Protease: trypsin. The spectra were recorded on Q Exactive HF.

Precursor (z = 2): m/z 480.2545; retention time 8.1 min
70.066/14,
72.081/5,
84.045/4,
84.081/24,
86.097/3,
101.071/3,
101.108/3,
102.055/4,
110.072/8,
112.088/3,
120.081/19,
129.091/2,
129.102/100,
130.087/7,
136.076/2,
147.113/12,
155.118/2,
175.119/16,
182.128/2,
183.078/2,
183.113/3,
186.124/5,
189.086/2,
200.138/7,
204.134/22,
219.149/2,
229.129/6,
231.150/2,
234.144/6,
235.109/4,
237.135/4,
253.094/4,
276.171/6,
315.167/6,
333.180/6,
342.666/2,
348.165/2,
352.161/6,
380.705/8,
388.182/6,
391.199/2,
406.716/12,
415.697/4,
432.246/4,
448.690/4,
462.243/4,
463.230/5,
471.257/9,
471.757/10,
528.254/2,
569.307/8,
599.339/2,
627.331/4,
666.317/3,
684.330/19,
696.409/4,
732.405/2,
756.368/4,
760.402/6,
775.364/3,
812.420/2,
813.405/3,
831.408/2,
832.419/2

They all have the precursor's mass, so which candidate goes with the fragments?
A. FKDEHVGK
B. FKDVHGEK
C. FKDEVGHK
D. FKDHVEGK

Answer: D
Count of matched b and y ions: 10 for A, 10 for B, 8 for C and 14 for D.

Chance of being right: 0.90
What each peak is:
129.102	y(1)-H2O
84.081	immonium K-NH3
204.134	y(2)
684.330	y(6)
120.081	immonium F
147.113	y(1)
406.716	y(7)++
569.307	y(5)
110.072	immonium H
130.087	y(1)-NH3
276.171	b(2)
315.167	y(3)-H2O
352.161	int DHV
333.180	y(3)
72.081	immonium V
186.124	y(2)-H2O
432.246	y(4)
102.055	immonium E
756.368	b(6)
627.331	b(5)
84.045	immonium E-H2O
666.317	y(6)-H2O
101.108	immonium K
391.199	b(3)
528.254	b(4)
812.420	y(7)
342.666	y(6)++